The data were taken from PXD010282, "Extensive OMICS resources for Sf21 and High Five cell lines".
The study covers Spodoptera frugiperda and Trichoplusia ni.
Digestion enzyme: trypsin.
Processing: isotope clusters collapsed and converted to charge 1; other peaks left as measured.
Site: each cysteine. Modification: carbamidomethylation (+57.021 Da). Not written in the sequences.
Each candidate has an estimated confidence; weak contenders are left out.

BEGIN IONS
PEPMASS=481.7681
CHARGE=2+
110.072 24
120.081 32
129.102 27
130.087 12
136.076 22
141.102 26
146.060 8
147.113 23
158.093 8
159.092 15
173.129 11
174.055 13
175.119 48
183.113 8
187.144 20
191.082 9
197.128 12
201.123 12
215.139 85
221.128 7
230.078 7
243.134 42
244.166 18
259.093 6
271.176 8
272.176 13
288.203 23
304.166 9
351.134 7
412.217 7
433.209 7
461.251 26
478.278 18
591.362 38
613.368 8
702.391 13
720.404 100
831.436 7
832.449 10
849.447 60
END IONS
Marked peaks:
mz,ion
175.12,y(1)
288.20,y(2)
478.28,y(3)
591.36,y(4)
720.40,y(5)
849.45,y(6)
243.13,b(2)
158.09,y(1)-NH3
271.18,y(2)-NH3
461.25,y(3)-NH3
702.39,y(5)-H2O
831.44,y(6)-H2O
215.14,a(2)
259.09,internal EE
304.17,internal LW(+3.99)
433.21,internal ELW(+3.99)
159.09,imm. W
Potential peptides: {"LEELW(+3.99)IR": "very likely, 90%"}
PTMs: oxidation to kynurenine on W5 | Elemental formula: C44H71N11O13 | Monoisotopic mass: 961.5233 Da | Precursor error: -1.7 ppm | Matched intensity: 61% | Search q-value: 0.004 | Observed mass: 961.522 Da | Stretches of unproven order: none